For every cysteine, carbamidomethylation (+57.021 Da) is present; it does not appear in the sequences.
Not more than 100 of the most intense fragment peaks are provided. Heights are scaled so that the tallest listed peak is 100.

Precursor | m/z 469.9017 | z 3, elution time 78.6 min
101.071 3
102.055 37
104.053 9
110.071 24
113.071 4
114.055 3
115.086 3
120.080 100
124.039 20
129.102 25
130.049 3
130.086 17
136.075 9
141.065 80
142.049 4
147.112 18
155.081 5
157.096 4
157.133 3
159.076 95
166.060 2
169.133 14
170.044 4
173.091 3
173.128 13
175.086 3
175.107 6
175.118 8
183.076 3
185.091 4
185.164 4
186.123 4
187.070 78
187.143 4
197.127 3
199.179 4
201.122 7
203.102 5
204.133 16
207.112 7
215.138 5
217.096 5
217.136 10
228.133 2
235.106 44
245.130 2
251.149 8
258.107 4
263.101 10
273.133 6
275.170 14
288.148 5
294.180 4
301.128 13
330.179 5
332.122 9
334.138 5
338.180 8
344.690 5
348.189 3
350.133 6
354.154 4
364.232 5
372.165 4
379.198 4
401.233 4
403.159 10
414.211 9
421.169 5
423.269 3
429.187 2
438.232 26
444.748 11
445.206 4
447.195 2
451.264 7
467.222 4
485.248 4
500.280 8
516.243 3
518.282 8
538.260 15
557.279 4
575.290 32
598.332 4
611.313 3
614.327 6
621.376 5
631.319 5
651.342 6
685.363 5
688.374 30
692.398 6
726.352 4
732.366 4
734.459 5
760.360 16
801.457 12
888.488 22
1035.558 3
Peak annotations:
147.112  y(1) +K
204.133  y(2) +G
275.170  y(3) +A
438.232  y(4) +Y
575.290  y(5) +H
288.148  y(5)^2
688.374  y(6) +I
344.690  y(6)^2
801.457  y(7) +I
401.233  y(7)^2
888.488  y(8) +S
444.748  y(8)^2
1035.558  y(9) +F
518.282  y(9)^2
611.313  y(11)^2 +AD
187.070  b(2) +GE
258.107  b(3) +A
129.102  y(1)-18
130.086  y(1)-17
186.123  y(2)-18
159.076  a(2)
173.128  internal SI-28
201.122  internal SI
207.112  internal FS-28
217.096  internal FS-18
235.106  internal FS
251.149  internal IH
263.101  internal DF
273.133  internal HY-28
301.128  internal HY
330.179  internal FSI-18
332.122  internal DFS-18
334.138  internal ADF
348.189  internal FSI
350.133  internal DFS
364.232  internal IIH
372.165  internal HYA
414.211  internal IHY
421.169  internal ADFS
429.187  internal HYAG
451.264  internal SIIH
485.248  internal IHYA
102.055  immonium E
110.071  immonium H
120.080  immonium F
136.075  immonium Y
Assignment: GEADFSIIHYAGK [0.99]
Mods: none
Mass error: +0.2 ppm
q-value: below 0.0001
Taxon: Sparus aurata
Precursor neutral mass: 1406.683 Da

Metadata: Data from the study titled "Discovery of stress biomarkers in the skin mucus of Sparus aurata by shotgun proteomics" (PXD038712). The sample comes from Sparus aurata. Conditions of this sample: material: skin mucus; treatment: hypoxia. The digesting enzyme was trypsin. Analysis was carried out on Q Exactive.